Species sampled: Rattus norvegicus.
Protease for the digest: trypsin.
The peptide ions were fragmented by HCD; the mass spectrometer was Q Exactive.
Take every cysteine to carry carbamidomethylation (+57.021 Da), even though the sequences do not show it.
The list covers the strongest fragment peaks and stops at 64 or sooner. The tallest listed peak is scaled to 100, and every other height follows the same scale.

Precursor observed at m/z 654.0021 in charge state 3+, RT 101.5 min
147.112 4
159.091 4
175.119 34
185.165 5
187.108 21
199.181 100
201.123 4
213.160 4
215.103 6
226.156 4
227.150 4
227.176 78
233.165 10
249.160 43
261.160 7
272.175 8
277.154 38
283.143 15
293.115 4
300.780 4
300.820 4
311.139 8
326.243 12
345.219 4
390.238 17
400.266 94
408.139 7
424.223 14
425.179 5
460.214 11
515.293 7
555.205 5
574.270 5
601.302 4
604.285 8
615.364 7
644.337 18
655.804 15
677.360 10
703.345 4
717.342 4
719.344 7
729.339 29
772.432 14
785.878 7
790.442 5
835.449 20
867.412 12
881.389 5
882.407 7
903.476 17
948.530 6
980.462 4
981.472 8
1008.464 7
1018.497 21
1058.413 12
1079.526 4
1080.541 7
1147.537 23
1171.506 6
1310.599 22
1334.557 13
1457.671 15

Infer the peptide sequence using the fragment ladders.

The precursor ion (m/z 654.0021, charge 3+) has a neutral mass of 1958.984 Da.

y series, reading in from the C-terminus, initial value water plus a proton (19.018):
y1 175.119: +156.101 = R
y3 400.266: +225.147 = maybe K + P; order not shown
y4 515.293: +115.027 = D
y5 644.337: +129.044 = E
y6 772.432: +128.095 = K
y7 903.476: +131.044 = M
y8 1018.497: +115.021 = D
y9 1147.537: +129.040 = E
y10 1310.599: +163.062 = Y
y11 1457.671: +147.072 = F
MH+ exceeds the last y ion by 502.32, corresponding to an unread stretch

b series, read from the N-terminus, starting from a proton (1.007):
b2 227.176: +226.169 = possibly L/I + L/I
b3 390.238: +163.062 = Y

Across the two ladders, b 390.238 to the complement of y 1457.671: 113.09 = L/I

So far the sequence reads [226.169]YLFYEDMKED[225.147]R, with masses in place of the unread parts. L = Leu or Ile.

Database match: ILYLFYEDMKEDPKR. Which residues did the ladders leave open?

The gap of 226.169 is IL, calculated 226.168.
The gap of 225.147 is PK, calculated 225.148.
Calculated mass 1958.981 Da; observed 1958.984 Da.

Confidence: 99%
Fragment matches: y1 (175.119), a2 (199.181), int(PK) (226.156), b2 (227.176), int(LF-CO) (233.165), int(LY-CO) (249.160), int(LF) (261.160), int(LY) (277.154), int(FY-CO) (283.143), int(YE) (293.115), int(FY) (311.139), b3 (390.238), y3 (400.266), int(YED) (408.139), int(YLF) (424.223), y4 (515.293), int(FYED) (555.205), y9²⁺ (574.270), y5 (644.337), y10²⁺ (655.804), y11²⁺ (729.339), y6 (772.432), y12²⁺ (785.878), y13²⁺ (867.412), y7 (903.476), y8 (1018.497), y9 (1147.537), y10 (1310.599), y11 (1457.671)